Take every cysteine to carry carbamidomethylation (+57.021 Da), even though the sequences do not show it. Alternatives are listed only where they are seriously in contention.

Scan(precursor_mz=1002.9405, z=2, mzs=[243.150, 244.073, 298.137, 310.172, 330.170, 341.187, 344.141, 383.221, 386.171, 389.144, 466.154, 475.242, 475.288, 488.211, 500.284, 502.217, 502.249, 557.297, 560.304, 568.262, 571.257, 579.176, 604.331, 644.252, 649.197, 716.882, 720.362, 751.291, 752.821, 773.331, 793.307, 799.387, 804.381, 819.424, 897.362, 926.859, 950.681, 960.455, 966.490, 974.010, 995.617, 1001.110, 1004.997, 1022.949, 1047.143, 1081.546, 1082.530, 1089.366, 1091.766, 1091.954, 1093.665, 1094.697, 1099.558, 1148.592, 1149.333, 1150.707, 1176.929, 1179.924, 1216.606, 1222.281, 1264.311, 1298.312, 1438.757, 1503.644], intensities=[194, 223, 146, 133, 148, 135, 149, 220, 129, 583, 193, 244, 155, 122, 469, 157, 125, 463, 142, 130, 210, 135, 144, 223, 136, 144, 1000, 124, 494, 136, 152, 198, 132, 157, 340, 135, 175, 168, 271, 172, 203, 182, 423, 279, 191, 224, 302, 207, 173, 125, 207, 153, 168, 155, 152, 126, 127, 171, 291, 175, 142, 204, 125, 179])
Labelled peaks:
500.284 y4
557.297 y5 +G
720.362 y6 +Y
819.424 y7 +V
966.490 y8 +F
1081.546 y9 +D
1503.644 y12 +CMM
389.144 b3 +ECV
793.307 b6 +ICM
475.242 y8-NH3++
644.252 b5-H2O
Call: ECVICMMDFVYGDPIR
P(correct): 98%
Molecular formula: C86H133N21O26S4 | Monoisotopic mass: 2003.8613 Da | Intensity explained: 29% | Cleavages seen: 9 of 15 | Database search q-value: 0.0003 | Protein match: RING finger protein 11 (Rnf11, Q9QYK7) | Protein positions: 98-113 | Residues the ladder does not order: E1-V3, C5-M6, D13-R16

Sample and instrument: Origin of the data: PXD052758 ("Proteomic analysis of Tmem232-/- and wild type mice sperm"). This sample is of Mus musculus origin. Experimental condition: material: sperm from caudal epididymis; time: 8 weeks old; multiplexed genotypes: Tmem232 knockout and wild type. Enzyme used for proteolysis: trypsin. The instrument was timsTOF Pro. These are deconvoluted peaks, so an ion of higher charge, the precursor included, can appear at its 1+ m/z.